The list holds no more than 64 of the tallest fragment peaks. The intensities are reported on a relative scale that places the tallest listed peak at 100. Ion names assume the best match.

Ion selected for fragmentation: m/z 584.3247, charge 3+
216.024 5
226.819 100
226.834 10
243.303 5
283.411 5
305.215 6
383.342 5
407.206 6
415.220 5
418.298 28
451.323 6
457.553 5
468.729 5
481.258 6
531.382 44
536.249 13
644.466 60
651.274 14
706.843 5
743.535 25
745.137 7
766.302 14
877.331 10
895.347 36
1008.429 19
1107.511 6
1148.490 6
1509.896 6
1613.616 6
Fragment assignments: y3 +TMR (407.206), y4 +E (536.249), y5 +D (651.274), y6 +D (766.302), y7 +E (895.347), y8 +I (1008.429), b1 +(+304.21)-I (418.298), b2 +I (531.382), b3 +L (644.466), b4 +V (743.535), y7-H2O (877.331), tag ion (305.215)
Candidates, best first:
1) (+304.21)-IILVIEDDETMR (0.99)
Modified residues: a TMTpro tag on the N-terminus | Elemental formula: C70[13C]7H132N16[15N]2O25S | Mass error: +0.9 ppm | Bond coverage: 9 of 11 | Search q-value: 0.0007 | Taxon: Bdellovibrio bacteriovorus | Measured neutral mass: 1749.952 Da | Residues whose order the peaks leave open: T10-R12

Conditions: Organism: Bdellovibrio bacteriovorus HD100. Recorded for this sample: strain: HD100 and K-12 MG1655; material: cell pellet; genotype: wild type; medium: Ca/HEPES buffer. Protein cleavage by trypsin. What were the spectra measured on? Orbitrap Fusion Lumos.